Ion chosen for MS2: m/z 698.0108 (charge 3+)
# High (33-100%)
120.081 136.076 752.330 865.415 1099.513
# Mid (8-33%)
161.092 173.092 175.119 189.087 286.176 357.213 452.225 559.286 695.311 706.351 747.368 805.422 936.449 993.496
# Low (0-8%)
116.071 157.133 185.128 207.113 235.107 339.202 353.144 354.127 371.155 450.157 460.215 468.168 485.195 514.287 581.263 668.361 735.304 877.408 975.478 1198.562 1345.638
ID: TSPTFNVFVYALGNENYR (99%)
Modifications: none
Molecular formula: C96H138N24O29
Monoisotopic mass: 2091.0062 Da
Precursor mass error: +2.1 ppm
Matched intensity: 83%
Cleavages seen: 11 of 17
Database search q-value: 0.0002
Protein match: RPE-retinal G protein-coupled receptor (rgra, Q567Y2)
Position in protein: 256-273
Observed mass: 2091.011 Da
Residues whose order the peaks leave open: T1-S2, P3-V7, N16-Y17
Matched peaks: 120.081 is Imm-F, 136.076 is Imm-Y, 157.133 is int. AL-CO, 161.092 is a2, 175.119 is y1, 185.128 is int. AL, 189.087 is b2, 207.113 is int. YA-CO, 235.107 is int. YA, 452.225 is y3, 460.215 is y8-NH3^2, 559.286 is int. PTFNV, 581.263 is y4, 695.311 is y5, 706.351 is int. PTFNVF, 735.304 is y6-NH3, 747.368 is b7, 752.330 is y6, 865.415 is y7, 877.408 is b8-NH3, 936.449 is y8, 975.478 is b9-H2O, 993.496 is b9, 1099.513 is y9, 1198.562 is y10, 1345.638 is y11

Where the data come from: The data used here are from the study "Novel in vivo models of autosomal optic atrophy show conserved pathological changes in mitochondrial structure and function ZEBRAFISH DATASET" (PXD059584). Biological source: Danio rerio. The sample: material: larval heads. The proteins had been digested by trypsin. Run on Q Exactive. Peaks come from MaxQuant's processed lists, in which most multiply charged fragments are given as 1+.